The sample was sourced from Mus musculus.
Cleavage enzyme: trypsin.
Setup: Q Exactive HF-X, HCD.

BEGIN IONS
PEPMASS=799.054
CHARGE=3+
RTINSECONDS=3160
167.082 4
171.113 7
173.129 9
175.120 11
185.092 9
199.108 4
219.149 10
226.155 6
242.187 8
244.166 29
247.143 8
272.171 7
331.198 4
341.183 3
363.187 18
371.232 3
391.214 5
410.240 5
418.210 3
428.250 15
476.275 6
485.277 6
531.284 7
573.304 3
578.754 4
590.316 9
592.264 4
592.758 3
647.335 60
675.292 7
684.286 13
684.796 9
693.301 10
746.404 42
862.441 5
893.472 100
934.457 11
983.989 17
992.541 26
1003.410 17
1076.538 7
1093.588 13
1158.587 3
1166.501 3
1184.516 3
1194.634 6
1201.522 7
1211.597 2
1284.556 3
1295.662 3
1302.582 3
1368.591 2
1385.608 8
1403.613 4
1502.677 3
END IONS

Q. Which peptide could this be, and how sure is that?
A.
1. LKENDENCGPTTTVFVGNISEK - near certain

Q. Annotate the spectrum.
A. 171.11 (int PT-CO); 199.11 (int PT); 219.15 (int VF-CO); 242.19 (b2); 247.14 (int VF); 363.19 (y3); 371.23 (b3); 418.21 (int FVGN); 476.28 (y4); 485.28 (b4); 590.32 (y5); 592.26 (b11-H2O++); 647.34 (y6); 693.30 (b13-H2O++); 746.40 (y7); 893.47 (y8); 992.54 (y9); 1003.41 (b9); 1093.59 (y10); 1194.63 (y11); 1201.52 (b11); 1284.56 (b12-H2O); 1385.61 (b13-H2O); 1403.61 (b13); 1502.68 (b14)

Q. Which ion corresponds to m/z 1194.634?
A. For m/z 1194.634, the assignment is y11: the last 11 residues (TTVFVGNISEK), charge 1+.

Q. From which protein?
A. RNA-binding protein 25 (Rbm25, B2RY56), residues 76 to 97.

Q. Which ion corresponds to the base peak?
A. m/z 893.472 = y8; the last 8 residues (FVGNISEK), charge 1+.

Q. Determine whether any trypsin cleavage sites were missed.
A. The chain stayed uncut after K2, which makes 1.